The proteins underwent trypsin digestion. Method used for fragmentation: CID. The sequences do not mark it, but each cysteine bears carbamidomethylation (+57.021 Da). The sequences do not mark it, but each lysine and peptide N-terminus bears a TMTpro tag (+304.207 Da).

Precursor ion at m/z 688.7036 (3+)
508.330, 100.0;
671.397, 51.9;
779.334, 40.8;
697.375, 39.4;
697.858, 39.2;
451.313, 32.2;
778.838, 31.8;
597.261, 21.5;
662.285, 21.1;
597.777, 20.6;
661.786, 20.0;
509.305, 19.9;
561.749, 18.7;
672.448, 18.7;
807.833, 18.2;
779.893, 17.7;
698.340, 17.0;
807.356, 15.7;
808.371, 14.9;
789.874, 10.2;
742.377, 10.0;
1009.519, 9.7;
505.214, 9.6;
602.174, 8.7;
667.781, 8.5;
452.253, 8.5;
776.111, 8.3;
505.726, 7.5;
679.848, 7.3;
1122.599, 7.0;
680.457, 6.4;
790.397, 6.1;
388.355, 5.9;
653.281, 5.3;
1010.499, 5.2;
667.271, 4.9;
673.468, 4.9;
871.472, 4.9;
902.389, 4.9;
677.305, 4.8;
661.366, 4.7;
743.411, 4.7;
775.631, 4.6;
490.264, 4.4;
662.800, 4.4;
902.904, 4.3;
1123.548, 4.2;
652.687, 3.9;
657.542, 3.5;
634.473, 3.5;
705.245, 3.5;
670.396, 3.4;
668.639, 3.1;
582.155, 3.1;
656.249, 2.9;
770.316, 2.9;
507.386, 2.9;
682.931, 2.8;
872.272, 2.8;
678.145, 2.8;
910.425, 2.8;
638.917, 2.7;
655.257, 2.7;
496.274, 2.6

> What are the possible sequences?
1. M[+15.9949]MTPEVLAEAYGK (fairly high, 85%)
2. MM[+15.9949]TPEVLAEAYGK (very low, 15%)
The fragments leave the site open.

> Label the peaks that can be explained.
451.313 [y1] | 452.253 [b1] | 508.330 [y2] | 671.397 [y3] | 871.472 [y5] | 910.425 [b5] | 1009.519 [b6] | 1122.599 [b7]

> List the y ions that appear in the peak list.
y1, y2, y3 and y5.